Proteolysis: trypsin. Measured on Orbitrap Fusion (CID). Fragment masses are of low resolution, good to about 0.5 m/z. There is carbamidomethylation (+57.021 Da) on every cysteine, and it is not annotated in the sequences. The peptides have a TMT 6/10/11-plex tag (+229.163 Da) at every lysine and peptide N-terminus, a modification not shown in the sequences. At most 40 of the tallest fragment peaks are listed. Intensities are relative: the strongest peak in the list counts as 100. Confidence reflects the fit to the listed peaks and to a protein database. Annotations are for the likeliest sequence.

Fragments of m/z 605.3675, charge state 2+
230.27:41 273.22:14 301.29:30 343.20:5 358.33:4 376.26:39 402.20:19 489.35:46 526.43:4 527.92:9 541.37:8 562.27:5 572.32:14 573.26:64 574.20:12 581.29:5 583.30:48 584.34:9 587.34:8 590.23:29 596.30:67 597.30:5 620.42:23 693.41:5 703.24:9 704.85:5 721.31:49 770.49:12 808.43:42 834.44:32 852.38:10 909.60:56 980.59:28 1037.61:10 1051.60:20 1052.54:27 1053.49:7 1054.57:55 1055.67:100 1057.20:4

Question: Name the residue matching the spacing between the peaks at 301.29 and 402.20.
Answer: They sit 100.91 apart, and that matches threonine (T) (residue mass 101.05).

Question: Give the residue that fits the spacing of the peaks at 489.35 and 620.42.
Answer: The separation is 131.07, consistent with methionine (M) at residue mass 131.04.

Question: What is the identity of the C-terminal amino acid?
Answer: It is lysine (K).

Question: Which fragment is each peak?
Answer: 376.26 (y1 +K) | 489.35 (y2 +L) | 620.42 (y3 +M) | 808.43 (y5 +ST) | 909.60 (y6 +T) | 301.29 (b1 +A) | 402.20 (b2 +T) | 590.23 (b4 +ST) | 834.44 (b6 +ML) | 358.33 (y1-H2O) | 572.32 (b4-H2O) | 273.22 (a1) | 562.27 (a4) | 693.41 (a5) | 721.31 (b5 or y4) | 596.30 (precursor-H2O++)

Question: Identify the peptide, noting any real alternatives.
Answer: ATSTMLK [confident, 99%]

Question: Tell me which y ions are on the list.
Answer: y1, y2, y3, y5 and y6.

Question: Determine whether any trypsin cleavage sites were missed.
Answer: Zero.

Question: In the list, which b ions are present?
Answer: b1, b2, b4 and b6.

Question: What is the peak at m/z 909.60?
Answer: The peak at m/z 909.60 is y6: the last 6 residues (TSTMLK), charge 1+.